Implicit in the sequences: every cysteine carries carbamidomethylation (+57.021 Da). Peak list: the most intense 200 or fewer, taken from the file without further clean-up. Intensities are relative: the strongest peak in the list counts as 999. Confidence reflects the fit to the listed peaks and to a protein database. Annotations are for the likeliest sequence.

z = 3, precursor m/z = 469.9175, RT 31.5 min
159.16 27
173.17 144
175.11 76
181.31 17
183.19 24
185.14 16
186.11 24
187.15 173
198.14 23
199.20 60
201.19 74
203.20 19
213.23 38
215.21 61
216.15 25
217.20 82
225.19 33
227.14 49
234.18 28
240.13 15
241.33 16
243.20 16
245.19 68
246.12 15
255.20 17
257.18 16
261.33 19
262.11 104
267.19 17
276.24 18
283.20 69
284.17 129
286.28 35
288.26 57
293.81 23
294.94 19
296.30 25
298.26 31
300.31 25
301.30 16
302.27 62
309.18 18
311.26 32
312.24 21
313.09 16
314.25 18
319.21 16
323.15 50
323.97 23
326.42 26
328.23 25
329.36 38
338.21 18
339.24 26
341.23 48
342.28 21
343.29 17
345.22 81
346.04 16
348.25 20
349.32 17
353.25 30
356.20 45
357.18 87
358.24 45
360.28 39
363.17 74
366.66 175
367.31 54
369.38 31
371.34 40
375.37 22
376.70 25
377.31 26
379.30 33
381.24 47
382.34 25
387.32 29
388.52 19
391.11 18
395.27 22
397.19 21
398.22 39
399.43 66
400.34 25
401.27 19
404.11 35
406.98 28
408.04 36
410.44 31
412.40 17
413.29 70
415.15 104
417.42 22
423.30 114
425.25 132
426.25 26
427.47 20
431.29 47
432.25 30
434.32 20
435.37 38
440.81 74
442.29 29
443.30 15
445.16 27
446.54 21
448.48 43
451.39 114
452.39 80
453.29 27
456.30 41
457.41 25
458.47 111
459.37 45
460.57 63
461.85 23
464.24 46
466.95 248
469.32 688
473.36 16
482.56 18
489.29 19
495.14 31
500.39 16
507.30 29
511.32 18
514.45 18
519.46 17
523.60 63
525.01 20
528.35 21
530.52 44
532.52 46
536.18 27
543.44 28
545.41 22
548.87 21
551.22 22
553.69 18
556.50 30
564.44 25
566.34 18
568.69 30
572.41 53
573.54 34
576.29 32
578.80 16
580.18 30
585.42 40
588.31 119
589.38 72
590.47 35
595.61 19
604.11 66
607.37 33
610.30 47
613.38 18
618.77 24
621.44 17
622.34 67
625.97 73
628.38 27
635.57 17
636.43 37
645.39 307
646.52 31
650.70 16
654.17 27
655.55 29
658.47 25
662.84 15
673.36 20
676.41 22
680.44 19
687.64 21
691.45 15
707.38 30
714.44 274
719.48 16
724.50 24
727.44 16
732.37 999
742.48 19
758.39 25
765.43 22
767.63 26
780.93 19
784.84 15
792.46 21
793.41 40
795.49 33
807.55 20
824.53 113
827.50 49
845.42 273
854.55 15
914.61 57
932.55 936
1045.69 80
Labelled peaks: 175.11 = y_1, 262.11 = b_2, 288.26 = y_2, 345.22 = b_3-H2O, 363.17 = b_3, 366.66 = y_6 2+, 423.30 = y_7 2+, 425.25 = y_3, 426.25 = y_3 isotope, 466.95 = y_8 2+, 588.31 = y_4, 645.39 = y_5, 646.52 = y_5 isotope, 676.41 = b_6, 732.37 = y_6, 845.42 = y_7, 932.55 = y_8, 1045.69 = y_9
Putative IDs:
- FNTISISGYHIR	very strong
Modified residues: none
Monoisotopic mass: 1406.7306 Da
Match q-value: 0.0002
Measured neutral mass: 1406.731 Da

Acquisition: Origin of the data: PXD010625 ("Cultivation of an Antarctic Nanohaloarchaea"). Conditions of this sample: run type: fraction series; organism: Candidatus Nanohaloarchaeum antarcticus with Halorubrum lacusprofundi (enrichment co-culture); material: cells (whole cell protein extract); extract: SDS-PAGE gel slice, in-gel trypsin digest; fraction: gel slice 95-175 kDa. Enzyme: trypsin. Acquired on Orbitrap Fusion Lumos. Low-resolution MS/MS; allow 0.5 m/z on fragment masses.